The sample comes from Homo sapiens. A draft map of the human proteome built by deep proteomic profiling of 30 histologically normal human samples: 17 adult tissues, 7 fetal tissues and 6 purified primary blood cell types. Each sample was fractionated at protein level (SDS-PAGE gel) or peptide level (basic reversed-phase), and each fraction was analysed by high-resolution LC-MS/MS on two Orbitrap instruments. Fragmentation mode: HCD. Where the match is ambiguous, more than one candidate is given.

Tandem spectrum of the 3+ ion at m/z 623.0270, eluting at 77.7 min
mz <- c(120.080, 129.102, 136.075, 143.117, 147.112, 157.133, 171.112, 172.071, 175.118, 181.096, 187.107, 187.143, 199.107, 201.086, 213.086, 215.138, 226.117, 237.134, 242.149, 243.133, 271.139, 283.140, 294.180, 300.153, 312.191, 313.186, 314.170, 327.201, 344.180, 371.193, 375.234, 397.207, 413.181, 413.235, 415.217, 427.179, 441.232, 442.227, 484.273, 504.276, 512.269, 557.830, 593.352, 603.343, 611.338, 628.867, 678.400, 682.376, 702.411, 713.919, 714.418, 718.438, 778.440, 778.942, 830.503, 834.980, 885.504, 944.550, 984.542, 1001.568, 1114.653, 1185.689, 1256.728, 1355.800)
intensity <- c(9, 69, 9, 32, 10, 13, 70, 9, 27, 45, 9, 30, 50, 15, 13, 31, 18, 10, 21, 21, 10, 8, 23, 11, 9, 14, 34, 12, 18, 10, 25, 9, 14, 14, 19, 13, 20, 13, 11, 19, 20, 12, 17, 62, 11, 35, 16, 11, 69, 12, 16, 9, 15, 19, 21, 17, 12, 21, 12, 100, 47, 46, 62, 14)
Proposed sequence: PTLEAVAALGNKVVESLR
Est. probability: 0.99
Modifications: none
Monoisotopic mass: 1866.0575 Da
Precursor error: +0.9 ppm
Intensity explained: 81%
From protein: Interleukin enhancer-binding factor 2 (ILF2, Q12905)
Residues: 130-147
Residues whose order the peaks leave open: S16-L17
Peaks accounted for: y1 = 175.118; y3 = 375.234; y4 = 504.276; y5 = 603.343; y6 = 702.411; y7 = 830.503; y8 = 944.550; y9 = 1001.568; y10 = 1114.653; y10++ = 557.830; y11 = 1185.689; y11++ = 593.352; y12 = 1256.728; y12++ = 628.867; y13 = 1355.800; y13++ = 678.400; y14++ = 713.919; y15++ = 778.440; y16++ = 834.980; y17++ = 885.504; b2 = 199.107; b3 = 312.191; b4 = 441.232; b5 = 512.269; b6 = 611.338; b7 = 682.376; y9-NH3 = 984.542; b2-H2O = 181.096; b3-H2O = 294.180; a2 = 171.112; a4 = 413.235; a5 = 484.273; internal GN = 172.071; internal TL-CO = 187.143; internal EA = 201.086; internal TL = 215.138; internal AVA = 242.149; internal LE = 243.133; internal EAV = 300.153; internal AVAA = 313.186; internal LEA = 314.170; internal TLE = 344.180; internal EAVA = 371.193; internal TLEA = 415.217; y14++ isotope = 714.418; y15++ isotope = 778.942